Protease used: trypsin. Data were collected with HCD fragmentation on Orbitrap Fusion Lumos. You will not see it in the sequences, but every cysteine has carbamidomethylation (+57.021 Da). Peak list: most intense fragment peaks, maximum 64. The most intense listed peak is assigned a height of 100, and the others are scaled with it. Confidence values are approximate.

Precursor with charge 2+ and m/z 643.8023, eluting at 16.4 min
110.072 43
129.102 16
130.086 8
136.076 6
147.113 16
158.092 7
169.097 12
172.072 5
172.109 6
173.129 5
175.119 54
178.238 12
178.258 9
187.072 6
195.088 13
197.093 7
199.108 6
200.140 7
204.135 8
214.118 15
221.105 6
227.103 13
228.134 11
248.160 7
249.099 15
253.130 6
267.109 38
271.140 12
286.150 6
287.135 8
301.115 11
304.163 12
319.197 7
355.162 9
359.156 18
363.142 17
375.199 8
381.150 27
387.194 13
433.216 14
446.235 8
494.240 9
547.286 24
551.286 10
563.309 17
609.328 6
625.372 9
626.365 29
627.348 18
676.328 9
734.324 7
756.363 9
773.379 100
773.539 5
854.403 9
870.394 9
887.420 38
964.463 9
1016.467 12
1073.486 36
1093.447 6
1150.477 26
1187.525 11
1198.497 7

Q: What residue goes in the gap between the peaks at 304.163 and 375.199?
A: Observed 71.036, residue mass 71.037, matched to alanine (A).

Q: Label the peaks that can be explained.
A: y(1)-NH3 158.092 | internal NG 172.072 | y(1) 175.119 | internal GE 187.072 | b(2)-NH3 197.093 | internal PE-CO 199.108 | b(2) 214.118 | internal PE 227.103 | b(3)-H2O 253.130 | b(3) 271.140 | y(2)-H2O 286.150 | y(2)-NH3 287.135 | internal NGE 301.115 | y(2) 304.163 | y(3) 375.199 | y(7)++ 387.194 | y(4) 446.235 | y(5) 547.286 | y(6) 676.328 | y(7)-NH3 756.363 | y(7) 773.379 | y(8)-NH3 870.394 | y(8) 887.420 | y(9) 1016.467 | y(10) 1073.486 | y(11) 1187.525

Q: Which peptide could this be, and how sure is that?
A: VNGENPETAAER - very strong, 99%

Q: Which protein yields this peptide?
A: Transcription termination factor Rho (rho, Q2RFV5), residues 127 to 138 (shared; other genes: 1).

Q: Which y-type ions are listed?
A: y1, y2, y3, y4, y5, y6, y7, y8, y9, y10 and y11.

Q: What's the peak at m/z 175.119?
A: Ion: y(1). m/z: 175.119. Corresponds to the last residue (R), charge 1+.

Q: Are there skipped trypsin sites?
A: None.